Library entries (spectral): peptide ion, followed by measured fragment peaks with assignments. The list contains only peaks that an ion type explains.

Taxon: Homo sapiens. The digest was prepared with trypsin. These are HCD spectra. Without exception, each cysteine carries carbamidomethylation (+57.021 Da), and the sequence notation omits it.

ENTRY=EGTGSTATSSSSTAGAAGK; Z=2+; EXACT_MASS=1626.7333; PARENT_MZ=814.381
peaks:
- (204.135,16) y2
- (275.173,25) y3
- (327.135,20) b4-H2O
- (403.234,27) y5
- (414.161,16) b5-H2O
- (836.414,42) y10
- (923.447,73) y11
- (1024.494,100) y12
- (1196.582,35) y14
END
Estimated confidence: 0.99